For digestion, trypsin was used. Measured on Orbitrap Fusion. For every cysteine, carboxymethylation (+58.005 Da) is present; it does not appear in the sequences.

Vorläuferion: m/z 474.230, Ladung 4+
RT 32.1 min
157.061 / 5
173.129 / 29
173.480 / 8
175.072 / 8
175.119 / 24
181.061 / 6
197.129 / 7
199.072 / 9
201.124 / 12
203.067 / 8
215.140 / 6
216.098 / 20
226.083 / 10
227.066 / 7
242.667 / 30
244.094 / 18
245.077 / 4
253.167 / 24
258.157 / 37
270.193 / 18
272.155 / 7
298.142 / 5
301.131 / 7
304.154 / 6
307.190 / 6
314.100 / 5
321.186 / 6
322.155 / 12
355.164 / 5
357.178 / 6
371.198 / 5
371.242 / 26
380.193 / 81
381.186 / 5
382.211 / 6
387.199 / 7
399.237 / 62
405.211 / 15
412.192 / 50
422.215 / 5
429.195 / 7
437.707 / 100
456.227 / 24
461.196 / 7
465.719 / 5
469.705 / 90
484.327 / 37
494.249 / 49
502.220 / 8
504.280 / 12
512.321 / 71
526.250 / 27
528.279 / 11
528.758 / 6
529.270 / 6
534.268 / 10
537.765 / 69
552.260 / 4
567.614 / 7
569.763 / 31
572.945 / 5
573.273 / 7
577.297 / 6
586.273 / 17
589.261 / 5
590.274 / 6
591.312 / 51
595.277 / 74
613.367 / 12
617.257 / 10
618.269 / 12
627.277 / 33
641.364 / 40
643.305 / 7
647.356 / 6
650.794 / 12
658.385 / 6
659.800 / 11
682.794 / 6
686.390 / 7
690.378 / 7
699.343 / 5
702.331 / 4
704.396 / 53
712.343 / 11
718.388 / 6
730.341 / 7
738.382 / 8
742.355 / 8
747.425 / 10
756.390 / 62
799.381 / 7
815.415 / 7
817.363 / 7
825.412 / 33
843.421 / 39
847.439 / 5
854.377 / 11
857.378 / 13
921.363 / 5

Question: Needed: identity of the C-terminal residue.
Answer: That is arginine (R).

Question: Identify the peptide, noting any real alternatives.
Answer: {"IRELEDSLDSEREM(+15.99)R": 0.99}

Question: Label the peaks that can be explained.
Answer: 175.119 y_1; 253.167 b_2-NH3; 258.157 y_2-CH4SO; 270.193 b_2; 272.155 y_4-CH4SO 2+; 304.154 y_4 2+; 321.186 b_5 2+; 322.155 y_2; 371.242 a_3; 380.193 y_6-CH4SO 2+; 382.211 b_3-NH3; 387.199 y_3-CH4SO; 399.237 b_3; 412.192 y_6 2+; 422.215 b_7 2+; 437.707 y_7-CH4SO 2+; 461.196 y_7-NH3 2+; 469.705 y_7 2+; 484.327 a_4; 494.249 y_8-CH4SO 2+; 512.321 b_4; 526.250 y_8 2+; 528.279 int RELE; 537.765 y_9-CH4SO 2+; 569.763 y_9 2+; 590.274 y_4-NH3; 595.277 y_10-CH4SO 2+; 613.367 a_5; 618.269 y_10-H2O 2+; 627.277 y_10 2+; 641.364 b_5; 682.794 y_11-H2O 2+; 738.382 b_6-H2O; 756.390 b_6; 825.412 b_7-H2O; 843.421 b_7

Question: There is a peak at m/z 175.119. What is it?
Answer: The identity of the m/z 175.119 peak is y_1: the last residue (R), charge 1+.